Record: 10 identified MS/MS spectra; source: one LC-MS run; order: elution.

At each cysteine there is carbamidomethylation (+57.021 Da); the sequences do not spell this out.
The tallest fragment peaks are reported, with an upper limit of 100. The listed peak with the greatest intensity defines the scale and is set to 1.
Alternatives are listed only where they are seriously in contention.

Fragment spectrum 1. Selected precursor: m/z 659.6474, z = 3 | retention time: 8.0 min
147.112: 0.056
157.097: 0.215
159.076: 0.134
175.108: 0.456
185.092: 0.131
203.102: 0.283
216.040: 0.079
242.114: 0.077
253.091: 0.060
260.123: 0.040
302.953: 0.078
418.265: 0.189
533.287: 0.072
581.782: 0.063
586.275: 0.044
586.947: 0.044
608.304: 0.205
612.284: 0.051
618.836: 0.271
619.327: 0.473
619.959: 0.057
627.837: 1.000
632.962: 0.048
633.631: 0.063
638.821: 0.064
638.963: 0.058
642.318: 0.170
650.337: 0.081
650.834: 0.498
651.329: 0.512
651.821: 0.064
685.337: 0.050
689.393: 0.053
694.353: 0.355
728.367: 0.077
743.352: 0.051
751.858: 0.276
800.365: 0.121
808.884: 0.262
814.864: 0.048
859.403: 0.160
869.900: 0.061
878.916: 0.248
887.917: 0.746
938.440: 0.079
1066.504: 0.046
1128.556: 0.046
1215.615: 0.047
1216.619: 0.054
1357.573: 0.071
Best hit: TTGTNDATSSQSHRN[Deamidated]GTLK
How sure: firm
Formula: C77H129N27O34 | Monoisotopic mass: 1975.9195 Da | Source protein: Dienelactone hydrolase domain-containing protein (FRAAL2875, Q0RLT5) | Protein positions: 2-20 | Order taken from the database: A7-T8, S10-H13, G16-L18
Explained peaks:
- 147.112: y1
- 159.076: int TG
- 175.108: a2
- 185.092: b2-H2O
- 203.102: b2
- 242.114: b3-H2O
- 260.123: b3
- 418.265: y4
- 533.287: y5
- 608.304: y11++
- 685.337: y13-H2O++
- 689.393: y6
- 694.353: y13++
- 743.352: y14-NH3++
- 751.858: y14++
- 800.365: y15-NH3++
- 808.884: y15++
- 859.403: y16++
- 878.916: y17-H2O++
- 887.917: y17++
- 938.440: y18++
- 1128.556: y10
- 1215.615: y11
- 1216.619: y11 M+1

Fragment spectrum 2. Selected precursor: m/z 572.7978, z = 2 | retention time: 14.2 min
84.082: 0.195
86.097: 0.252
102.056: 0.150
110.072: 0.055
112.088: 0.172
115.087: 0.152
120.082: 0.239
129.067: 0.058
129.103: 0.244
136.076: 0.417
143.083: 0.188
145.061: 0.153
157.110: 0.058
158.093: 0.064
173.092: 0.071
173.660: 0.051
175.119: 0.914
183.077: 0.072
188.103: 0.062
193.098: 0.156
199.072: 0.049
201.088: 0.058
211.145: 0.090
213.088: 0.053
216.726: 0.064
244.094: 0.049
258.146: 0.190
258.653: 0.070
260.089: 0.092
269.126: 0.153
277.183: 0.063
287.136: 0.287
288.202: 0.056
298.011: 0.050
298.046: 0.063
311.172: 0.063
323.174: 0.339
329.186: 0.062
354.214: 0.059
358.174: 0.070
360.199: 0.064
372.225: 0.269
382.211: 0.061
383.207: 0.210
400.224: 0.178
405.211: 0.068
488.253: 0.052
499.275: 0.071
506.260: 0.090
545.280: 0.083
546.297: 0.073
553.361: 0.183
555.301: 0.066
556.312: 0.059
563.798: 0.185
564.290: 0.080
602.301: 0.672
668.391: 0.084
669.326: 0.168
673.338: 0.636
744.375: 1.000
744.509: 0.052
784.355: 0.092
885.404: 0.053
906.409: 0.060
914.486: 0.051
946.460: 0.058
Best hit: AASGIAAGGGAGAGR isolated at M+1
How sure: firm
Formula: C45H78N18O17 | Monoisotopic mass: 1142.5792 Da | Source protein: Iron sulphur protein (Putative secreted protein) (FRAAL4136, Q0RI93) | Protein positions: 114-128 | Order taken from the database: G10-A11, G12-G14
Explained peaks:
- 86.097: imm. L/I
- 112.088: imm. R-NH3
- 115.087: a2
- 129.067: int AG
- 143.083: b2
- 145.061: int SG
- 157.110: y1-H2O
- 158.093: y1-NH3
- 175.119: y1
- 258.146: int SGI
- 269.126: b4-H2O
- 287.136: b4
- 360.199: y4
- 372.225: a5
- 382.211: b5-H2O
- 400.224: b5
- 488.253: y6
- 545.280: y7
- 602.301: y8
- 673.338: y9
- 744.375: y10
- 914.486: y12

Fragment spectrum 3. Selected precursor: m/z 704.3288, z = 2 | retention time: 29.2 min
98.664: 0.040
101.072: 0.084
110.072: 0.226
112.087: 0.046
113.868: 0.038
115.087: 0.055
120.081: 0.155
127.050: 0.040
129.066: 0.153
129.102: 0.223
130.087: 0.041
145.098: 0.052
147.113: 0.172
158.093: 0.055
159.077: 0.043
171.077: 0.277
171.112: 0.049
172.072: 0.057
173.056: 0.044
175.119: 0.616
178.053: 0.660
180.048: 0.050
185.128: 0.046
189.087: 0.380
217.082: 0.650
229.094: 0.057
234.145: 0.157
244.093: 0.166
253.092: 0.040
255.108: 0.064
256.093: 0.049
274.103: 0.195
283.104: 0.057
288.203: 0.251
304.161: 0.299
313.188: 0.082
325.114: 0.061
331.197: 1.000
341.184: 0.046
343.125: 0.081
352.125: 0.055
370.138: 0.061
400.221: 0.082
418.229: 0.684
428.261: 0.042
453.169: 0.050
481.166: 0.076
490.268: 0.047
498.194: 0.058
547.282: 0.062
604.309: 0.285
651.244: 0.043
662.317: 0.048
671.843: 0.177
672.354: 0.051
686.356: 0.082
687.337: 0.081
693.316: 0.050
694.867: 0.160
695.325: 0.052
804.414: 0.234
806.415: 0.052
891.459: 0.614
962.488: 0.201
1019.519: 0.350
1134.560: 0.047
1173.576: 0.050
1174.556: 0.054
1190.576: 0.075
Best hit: TDGNGASVTWSPSK isolated at M+1
How sure: firm
Formula: C59H91N17O23 | Monoisotopic mass: 1405.6474 Da | Source protein: Uncharacterized protein (FRAAL4978, Q0RFX0) | Protein positions: 229-242 | Order taken from the database: T1-D2, V8-T9
Explained peaks:
- 101.072: int GA-CO
- 129.066: int GA
- 129.102: y1-H2O
- 130.087: y1-NH3
- 147.113: y1
- 159.077: int AS
- 172.072: int GN
- 173.056: int DG
- 189.087: a2
- 217.082: b2
- 229.094: int GNG
- 234.145: y2
- 256.093: b3-H2O
- 274.103: b3
- 313.188: y3-H2O
- 331.197: y3
- 370.138: b4-H2O
- 400.221: y4-H2O
- 418.229: y4
- 498.194: b6-H2O
- 604.309: y5
- 687.337: y6-H2O
- 695.325: prec-NH3++
- 804.414: y7
- 891.459: y8
- 962.488: y9
- 1019.519: y10
- 1190.576: y12

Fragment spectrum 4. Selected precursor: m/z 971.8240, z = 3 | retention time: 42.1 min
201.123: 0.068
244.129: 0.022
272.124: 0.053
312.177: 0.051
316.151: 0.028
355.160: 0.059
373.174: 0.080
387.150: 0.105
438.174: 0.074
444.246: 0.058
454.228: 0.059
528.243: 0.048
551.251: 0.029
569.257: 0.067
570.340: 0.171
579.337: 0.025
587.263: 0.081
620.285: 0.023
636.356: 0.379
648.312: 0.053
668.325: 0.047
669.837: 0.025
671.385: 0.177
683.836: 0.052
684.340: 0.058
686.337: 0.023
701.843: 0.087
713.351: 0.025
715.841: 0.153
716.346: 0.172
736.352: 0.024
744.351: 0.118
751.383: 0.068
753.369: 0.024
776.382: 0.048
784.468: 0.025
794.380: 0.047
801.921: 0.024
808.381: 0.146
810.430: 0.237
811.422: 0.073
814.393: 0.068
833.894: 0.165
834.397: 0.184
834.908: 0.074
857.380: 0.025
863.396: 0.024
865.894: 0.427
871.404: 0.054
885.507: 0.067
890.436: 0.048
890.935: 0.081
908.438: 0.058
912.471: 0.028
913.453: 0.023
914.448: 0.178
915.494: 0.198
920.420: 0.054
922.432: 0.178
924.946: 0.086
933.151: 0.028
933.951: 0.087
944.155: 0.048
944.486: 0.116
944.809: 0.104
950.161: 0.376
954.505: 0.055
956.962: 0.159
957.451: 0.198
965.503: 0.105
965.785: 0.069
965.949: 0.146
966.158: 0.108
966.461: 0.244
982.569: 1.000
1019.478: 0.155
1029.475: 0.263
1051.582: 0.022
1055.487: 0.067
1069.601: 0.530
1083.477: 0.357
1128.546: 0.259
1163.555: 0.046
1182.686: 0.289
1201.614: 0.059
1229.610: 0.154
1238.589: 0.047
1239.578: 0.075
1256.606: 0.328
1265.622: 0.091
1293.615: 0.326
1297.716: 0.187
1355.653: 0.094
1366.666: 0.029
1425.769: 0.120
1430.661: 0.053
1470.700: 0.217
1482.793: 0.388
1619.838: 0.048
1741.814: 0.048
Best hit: DTLRTEM[Oxidation]GYPLHGQDLSPTITPVQAR isolated at M+1
How sure: firm
Formula: C125H202N36O42S | Monoisotopic mass: 2911.4498 Da | Source protein: Aminomethyltransferase (gcvT, Q0RFF6) | Protein positions: 230-255 | Order taken from the database: T2-M7, P10-L11, P22-R26
Explained peaks:
- 201.123: int LS
- 316.151: int DLS
- 438.174: int HGQD
- 570.340: y5
- 648.312: int PLHGQD
- 671.385: y6
- 715.841: b12++
- 716.346: b12++ M+1
- 744.351: b13++
- 784.468: y7
- 801.921: y15-NH3++
- 808.381: b14++
- 810.430: y15++
- 857.380: b15-NH3++
- 863.396: b7
- 865.894: b15++
- 885.507: y8
- 915.494: y17++
- 920.420: b8
- 922.432: b16++
- 933.151: y25+++
- 950.161: prec-CH4SO+++
- 965.949: b17++
- 982.569: y9
- 1019.478: b9-CH4SO
- 1051.582: y10-H2O
- 1055.487: a9
- 1069.601: y10
- 1083.477: b9
- 1182.686: y11
- 1229.610: b11-CH4SO
- 1265.622: a11
- 1293.615: b11
- 1297.716: y12
- 1425.769: y13
- 1430.661: b12
- 1482.793: y14
- 1619.838: y15

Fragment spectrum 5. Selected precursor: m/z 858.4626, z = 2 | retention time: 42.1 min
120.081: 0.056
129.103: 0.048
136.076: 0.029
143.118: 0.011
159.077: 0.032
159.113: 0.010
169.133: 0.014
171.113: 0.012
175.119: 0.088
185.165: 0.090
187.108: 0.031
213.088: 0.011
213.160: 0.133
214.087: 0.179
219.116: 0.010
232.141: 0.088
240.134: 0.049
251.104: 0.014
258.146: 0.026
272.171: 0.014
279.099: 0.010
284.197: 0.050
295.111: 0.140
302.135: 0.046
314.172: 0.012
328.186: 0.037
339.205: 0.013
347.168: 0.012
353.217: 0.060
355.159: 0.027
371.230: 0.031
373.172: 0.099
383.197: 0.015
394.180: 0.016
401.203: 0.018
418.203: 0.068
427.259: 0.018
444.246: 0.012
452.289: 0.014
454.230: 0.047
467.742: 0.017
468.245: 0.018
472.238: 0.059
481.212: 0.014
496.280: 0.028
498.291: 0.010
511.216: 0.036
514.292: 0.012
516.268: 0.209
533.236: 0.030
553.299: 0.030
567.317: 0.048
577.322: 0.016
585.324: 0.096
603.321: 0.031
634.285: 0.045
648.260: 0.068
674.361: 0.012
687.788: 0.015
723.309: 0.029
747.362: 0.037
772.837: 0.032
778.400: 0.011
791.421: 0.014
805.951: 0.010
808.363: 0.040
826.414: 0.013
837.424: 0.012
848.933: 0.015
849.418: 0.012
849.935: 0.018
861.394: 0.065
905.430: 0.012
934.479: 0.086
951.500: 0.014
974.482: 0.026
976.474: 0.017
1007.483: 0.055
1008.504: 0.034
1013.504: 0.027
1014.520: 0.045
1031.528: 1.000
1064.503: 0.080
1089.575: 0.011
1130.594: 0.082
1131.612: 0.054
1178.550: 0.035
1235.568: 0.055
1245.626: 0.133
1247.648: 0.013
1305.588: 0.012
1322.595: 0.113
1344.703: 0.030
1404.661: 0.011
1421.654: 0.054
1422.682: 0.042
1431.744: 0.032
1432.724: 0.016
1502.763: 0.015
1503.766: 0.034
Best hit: IVASVDVPPYAGTGAAAR isolated at M+1
How sure: firm
Formula: C76H123N21O24 | Monoisotopic mass: 1713.9050 Da | Source protein: ABC transporter ATP-binding protein (FRAAL1558, Q0RQG1) | Protein positions: 237-254 | Order taken from the database: I1-V2, G12-A17
Explained peaks:
- 136.076: imm. Y
- 143.118: int VA-CO
- 159.077: int AS
- 159.113: int SV-CO
- 171.113: int VA
- 175.119: y1
- 185.165: a2
- 187.108: int SV
- 213.160: b2
- 240.134: int VAS-H2O
- 258.146: int VAS
- 284.197: b3
- 302.135: int SVD
- 314.172: int VDV
- 353.217: b4-H2O
- 371.230: b4
- 373.172: int ASVD
- 401.203: int SVDV
- 452.289: b5-H2O
- 467.742: y10++
- 468.245: y10++ M+1
- 516.268: y11++
- 567.317: b6-H2O
- 585.324: b6
- 603.321: y7
- 674.361: y8
- 837.424: y9
- 934.479: y10
- 1013.504: y11-H2O
- 1031.528: y11
- 1130.594: y12
- 1245.626: y13
- 1344.703: y14
- 1431.744: y15
- 1502.763: y16
- 1503.766: y16 M+1

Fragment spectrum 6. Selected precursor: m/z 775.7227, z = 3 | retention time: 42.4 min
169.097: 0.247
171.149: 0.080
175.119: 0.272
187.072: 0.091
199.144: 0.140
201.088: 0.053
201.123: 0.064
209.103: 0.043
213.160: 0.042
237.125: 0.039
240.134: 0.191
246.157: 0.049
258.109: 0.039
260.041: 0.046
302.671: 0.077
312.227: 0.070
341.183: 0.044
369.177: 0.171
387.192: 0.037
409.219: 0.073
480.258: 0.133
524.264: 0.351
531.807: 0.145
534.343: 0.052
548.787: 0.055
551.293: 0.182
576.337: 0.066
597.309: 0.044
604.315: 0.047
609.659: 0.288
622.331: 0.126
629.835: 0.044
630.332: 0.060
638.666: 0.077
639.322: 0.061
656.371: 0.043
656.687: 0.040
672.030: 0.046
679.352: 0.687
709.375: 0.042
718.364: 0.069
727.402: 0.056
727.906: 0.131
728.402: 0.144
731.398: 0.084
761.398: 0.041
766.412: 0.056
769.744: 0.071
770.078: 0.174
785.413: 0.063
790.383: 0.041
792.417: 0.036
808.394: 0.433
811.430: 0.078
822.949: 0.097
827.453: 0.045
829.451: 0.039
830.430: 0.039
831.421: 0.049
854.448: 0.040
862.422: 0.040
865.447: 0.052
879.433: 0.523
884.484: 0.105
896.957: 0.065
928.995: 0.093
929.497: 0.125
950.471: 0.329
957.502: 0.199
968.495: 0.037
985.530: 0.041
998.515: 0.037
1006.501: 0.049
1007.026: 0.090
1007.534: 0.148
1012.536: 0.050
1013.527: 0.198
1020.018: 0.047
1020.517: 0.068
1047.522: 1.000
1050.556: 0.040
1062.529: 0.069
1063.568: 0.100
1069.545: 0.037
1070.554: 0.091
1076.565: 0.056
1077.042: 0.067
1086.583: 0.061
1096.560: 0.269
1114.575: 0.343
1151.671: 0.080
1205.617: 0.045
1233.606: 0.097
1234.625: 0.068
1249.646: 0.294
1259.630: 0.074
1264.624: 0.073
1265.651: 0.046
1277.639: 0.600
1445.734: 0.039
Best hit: GEVTIREVETYPAAEGAAAYAR isolated at M+1
How sure: firm
Formula: C101H158N28O35 | Monoisotopic mass: 2323.1444 Da | Source protein: Oxidoreductase (FRAAL4891, Q0RG57) | Protein positions: 275-296 | Order taken from the database: G1-E2, I5-R6
Explained peaks:
- 169.097: int PA
- 175.119: y1
- 187.072: b2
- 201.088: int AE
- 201.123: int VT
- 240.134: int PAA
- 246.157: y2
- 258.109: int AEG
- 369.177: b4-H2O
- 387.192: b4
- 409.219: y3
- 480.258: y4
- 524.264: y11++
- 548.787: b10-H2O++
- 551.293: y5
- 622.331: y6
- 639.322: b11++
- 656.371: b6
- 679.352: y7
- 785.413: b7
- 790.383: y8-H2O
- 808.394: y8
- 879.433: y9
- 884.484: b8
- 950.471: y10
- 985.530: a9
- 1013.527: b9
- 1020.018: y19++
- 1020.517: y19++ M+1
- 1047.522: y11
- 1069.545: y20++
- 1086.583: a10
- 1096.560: b10-H2O
- 1114.575: b10
- 1249.646: a11
- 1259.630: b11-H2O
- 1277.639: b11
- 1445.734: b13

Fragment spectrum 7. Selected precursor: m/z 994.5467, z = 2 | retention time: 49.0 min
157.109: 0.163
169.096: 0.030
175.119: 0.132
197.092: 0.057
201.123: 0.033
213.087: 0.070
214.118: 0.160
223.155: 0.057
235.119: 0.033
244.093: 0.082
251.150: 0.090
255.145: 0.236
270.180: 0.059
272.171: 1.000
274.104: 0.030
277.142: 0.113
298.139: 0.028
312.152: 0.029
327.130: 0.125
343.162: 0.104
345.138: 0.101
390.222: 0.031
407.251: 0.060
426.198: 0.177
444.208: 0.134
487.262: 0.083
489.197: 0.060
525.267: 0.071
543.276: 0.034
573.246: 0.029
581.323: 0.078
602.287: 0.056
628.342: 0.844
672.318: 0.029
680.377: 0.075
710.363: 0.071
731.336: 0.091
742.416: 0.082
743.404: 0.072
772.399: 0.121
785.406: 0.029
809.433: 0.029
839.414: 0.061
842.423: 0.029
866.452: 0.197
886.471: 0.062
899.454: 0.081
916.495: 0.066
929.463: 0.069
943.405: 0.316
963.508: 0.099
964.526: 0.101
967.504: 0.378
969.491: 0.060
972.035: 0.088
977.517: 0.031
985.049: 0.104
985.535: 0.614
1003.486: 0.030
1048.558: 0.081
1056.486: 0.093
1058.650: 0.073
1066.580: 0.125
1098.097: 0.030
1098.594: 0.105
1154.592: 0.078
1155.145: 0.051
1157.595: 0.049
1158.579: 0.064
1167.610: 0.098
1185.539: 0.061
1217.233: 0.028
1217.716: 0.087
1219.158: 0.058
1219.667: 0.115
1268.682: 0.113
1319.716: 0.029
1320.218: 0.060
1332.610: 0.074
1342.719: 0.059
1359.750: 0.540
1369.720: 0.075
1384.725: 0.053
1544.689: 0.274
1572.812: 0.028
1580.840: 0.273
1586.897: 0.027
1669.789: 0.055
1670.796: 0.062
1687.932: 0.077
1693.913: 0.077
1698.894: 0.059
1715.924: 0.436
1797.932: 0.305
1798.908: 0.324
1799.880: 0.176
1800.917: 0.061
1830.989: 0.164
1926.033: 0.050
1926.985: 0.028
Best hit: RHLPVTAALVWDAVGEPR isolated at M+1
How sure: firm
Formula: C90H143N27O24 | Monoisotopic mass: 1986.0799 Da | Source protein: Stress-inducible protein putative adenine nucleotide-binding domain (FRAAL4243, Q0RHY8) | Protein positions: 24-41 | Order taken from the database: P4-V5, T6-V10, W11-D12, A13-G15
Explained peaks:
- 157.109: y1-H2O
- 175.119: y1
- 201.123: int VT
- 223.155: int HL-CO
- 251.150: int HL
- 255.145: y2-NH3
- 272.171: y2
- 277.142: b2-NH3
- 343.162: int DAVG
- 390.222: b3-NH3
- 407.251: b3
- 628.342: y6
- 680.377: b12++
- 985.049: prec-H2O++
- 985.535: prec-NH3++
- 1058.650: b10
- 1342.719: b12-NH3
- 1359.750: b12
- 1384.725: y13
- 1580.840: y15
- 1586.897: b15
- 1687.932: a16
- 1693.913: y16
- 1698.894: b16-NH3
- 1715.924: b16
- 1830.989: y17

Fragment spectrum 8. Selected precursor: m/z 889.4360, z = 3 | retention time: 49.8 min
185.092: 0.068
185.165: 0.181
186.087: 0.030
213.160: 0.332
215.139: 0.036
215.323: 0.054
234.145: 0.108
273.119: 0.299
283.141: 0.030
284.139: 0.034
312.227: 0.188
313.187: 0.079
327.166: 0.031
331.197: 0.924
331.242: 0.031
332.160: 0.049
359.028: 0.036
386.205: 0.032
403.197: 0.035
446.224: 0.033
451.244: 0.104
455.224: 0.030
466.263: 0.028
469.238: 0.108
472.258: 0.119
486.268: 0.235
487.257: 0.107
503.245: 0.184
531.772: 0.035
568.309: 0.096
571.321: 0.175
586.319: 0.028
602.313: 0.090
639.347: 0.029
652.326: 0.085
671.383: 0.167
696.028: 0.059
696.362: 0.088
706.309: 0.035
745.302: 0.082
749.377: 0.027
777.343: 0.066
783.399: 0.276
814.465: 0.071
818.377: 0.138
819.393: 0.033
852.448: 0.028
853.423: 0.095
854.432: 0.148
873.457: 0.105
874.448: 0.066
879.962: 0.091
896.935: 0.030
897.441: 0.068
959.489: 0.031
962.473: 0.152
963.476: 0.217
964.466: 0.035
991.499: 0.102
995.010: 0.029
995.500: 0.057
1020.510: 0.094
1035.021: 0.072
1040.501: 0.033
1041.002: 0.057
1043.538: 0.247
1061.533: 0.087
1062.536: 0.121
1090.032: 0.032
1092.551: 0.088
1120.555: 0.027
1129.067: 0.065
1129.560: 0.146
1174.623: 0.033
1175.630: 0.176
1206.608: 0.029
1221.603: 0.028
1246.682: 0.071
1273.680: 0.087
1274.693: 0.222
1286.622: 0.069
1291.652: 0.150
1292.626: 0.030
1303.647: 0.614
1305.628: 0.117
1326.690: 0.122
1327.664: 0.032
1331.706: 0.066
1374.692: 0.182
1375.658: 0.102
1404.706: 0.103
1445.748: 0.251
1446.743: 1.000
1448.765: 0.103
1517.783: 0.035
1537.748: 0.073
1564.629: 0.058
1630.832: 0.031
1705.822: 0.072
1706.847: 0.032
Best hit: SGQLTVATDSPAYAPWFSDGKPANGK isolated at M+1
How sure: firm
Formula: C119H177N31O39 | Monoisotopic mass: 2664.2820 Da | Source protein: ABC transporter substrate-binding protein (FRAAL2382, Q0RN61) | Protein positions: 41-66 | Order taken from the database: S1-Q3, A7-D9, P11-A12, S18-D19, G20-K21, P22-K26
Explained peaks:
- 273.119: b3
- 283.141: int PAN
- 332.160: int PAY
- 386.205: b4
- 403.197: int PAYA
- 469.238: b5-H2O
- 486.268: y5
- 487.257: b5
- 568.309: b6-H2O
- 586.319: b6
- 639.347: b7-H2O
- 652.326: y12++
- 671.383: y7
- 853.423: y16++
- 873.457: y9
- 896.935: y17++
- 897.441: y17++ M+1
- 1020.510: y10
- 1040.501: y20++
- 1041.002: y20++ M+1
- 1090.032: y21++
- 1206.608: y11
- 1286.622: y12-NH3
- 1303.647: y12
- 1374.692: y13
- 1537.748: y14
- 1705.822: y16

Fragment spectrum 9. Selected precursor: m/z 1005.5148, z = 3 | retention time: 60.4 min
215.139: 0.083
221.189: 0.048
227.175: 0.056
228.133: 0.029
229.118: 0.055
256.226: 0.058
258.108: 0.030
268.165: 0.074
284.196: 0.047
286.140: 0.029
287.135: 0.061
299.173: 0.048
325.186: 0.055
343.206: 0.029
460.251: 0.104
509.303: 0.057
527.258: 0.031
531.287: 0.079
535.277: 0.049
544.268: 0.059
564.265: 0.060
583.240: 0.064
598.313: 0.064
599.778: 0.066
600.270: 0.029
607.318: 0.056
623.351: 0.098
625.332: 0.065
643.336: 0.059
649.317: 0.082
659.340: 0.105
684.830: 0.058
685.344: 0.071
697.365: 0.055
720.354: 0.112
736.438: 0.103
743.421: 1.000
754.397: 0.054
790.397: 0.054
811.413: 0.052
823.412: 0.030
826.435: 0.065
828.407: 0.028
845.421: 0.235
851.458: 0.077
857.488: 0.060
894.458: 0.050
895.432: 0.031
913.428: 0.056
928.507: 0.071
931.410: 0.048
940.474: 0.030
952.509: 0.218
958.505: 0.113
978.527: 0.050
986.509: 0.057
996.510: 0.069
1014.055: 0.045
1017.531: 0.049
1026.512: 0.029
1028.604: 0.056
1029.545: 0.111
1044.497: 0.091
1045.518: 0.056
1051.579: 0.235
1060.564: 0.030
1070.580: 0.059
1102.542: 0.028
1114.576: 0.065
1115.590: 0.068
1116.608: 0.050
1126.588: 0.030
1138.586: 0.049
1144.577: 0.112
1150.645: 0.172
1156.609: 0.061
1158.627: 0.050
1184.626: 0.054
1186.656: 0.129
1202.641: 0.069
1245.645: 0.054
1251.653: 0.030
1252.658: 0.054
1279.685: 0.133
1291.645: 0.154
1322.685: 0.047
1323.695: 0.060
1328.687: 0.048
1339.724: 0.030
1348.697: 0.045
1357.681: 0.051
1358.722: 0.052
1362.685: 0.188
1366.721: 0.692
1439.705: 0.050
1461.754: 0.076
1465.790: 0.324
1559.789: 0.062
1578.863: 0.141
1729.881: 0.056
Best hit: GIPVAAGMAGGSADAAAALVAFDALWQAGLDR isolated at M+1
How sure: good
Formula: C133H209N37O41S | Monoisotopic mass: 3012.5127 Da | Source protein: 4-diphosphocytidyl-2-C-methyl-D-erythritol kinase (ispE, Q0RCC7) | Protein positions: 141-172 | Order taken from the database: G1-P3, V4-A6, G7-M8, A9-A15, G29-R32
Explained peaks:
- 268.165: b3
- 460.251: y4
- 509.303: b6
- 531.287: y5
- 659.340: y6
- 697.365: b8
- 828.407: y7-NH3
- 845.421: y7
- 894.458: y17++
- 958.505: y8
- 1029.545: y9
- 1114.576: y23-H2O++
- 1144.577: y10
- 1291.645: y11
- 1362.685: y12
- 1439.705: b18
- 1461.754: y13

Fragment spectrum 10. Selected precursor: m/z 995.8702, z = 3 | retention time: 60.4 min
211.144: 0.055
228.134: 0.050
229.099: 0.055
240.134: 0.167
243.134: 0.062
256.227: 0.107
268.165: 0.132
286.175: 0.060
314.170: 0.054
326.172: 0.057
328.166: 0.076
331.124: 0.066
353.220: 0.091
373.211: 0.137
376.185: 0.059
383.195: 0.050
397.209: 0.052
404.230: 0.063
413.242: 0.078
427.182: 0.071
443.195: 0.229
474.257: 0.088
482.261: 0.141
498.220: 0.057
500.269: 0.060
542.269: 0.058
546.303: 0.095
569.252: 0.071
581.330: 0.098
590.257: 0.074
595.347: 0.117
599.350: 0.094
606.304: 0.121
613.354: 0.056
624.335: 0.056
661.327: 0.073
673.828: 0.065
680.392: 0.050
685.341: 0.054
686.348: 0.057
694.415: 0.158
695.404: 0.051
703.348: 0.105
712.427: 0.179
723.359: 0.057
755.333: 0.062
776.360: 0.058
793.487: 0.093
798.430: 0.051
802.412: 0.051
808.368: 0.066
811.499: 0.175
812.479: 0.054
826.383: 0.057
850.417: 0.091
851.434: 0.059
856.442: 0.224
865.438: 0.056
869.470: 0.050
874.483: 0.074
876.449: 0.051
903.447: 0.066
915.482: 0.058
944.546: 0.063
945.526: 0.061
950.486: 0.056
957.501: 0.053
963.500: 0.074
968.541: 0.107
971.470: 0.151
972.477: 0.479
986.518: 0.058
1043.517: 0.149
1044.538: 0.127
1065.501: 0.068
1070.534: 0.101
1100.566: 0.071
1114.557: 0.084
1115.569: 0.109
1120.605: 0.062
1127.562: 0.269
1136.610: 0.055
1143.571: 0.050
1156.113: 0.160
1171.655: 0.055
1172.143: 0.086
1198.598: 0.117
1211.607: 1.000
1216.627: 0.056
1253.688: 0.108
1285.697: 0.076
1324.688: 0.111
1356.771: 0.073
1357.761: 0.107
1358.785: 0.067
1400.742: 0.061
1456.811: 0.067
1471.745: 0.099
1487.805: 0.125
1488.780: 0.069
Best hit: VSVLAEIVPMVDFLFLPAAPVDDAAWAK isolated at M+1
How sure: firm
Formula: C142H218N30O38S | Monoisotopic mass: 2983.5769 Da | Source protein: Glutamate--tRNA ligase (gltX, Q0RF57) | Protein positions: 355-382 | Order taken from the database: V1-V3, L4-E6, P9-D12, P20-V21, W26-K28
Explained peaks:
- 240.134: int PAA
- 268.165: b3-H2O
- 286.175: b3
- 314.170: int LAE
- 353.220: int LPAA
- 376.185: int DFL
- 383.195: int APVD
- 404.230: y3
- 413.242: int VLAE
- 427.182: int PVDD
- 443.195: int PMVD
- 498.220: int PVDDA
- 546.303: y5
- 581.330: b6-H2O
- 599.350: b6
- 606.304: y12++
- 661.327: y6
- 694.415: b7-H2O
- 703.348: int PMVDFL
- 712.427: b7
- 776.360: y7
- 793.487: b8-H2O
- 811.499: b8
- 972.477: y9
- 1043.517: y10
- 1114.557: y11
- 1115.569: y11 M+1
- 1211.607: y12
- 1253.688: b12
- 1324.688: y13
- 1400.742: b13
- 1471.745: y14

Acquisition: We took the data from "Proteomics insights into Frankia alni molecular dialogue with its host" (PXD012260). The sample analysed here came from Frankia alni ACN14a. The sample: strain: ACN14a. Protease for the digest: trypsin. The instrument used was Q Exactive.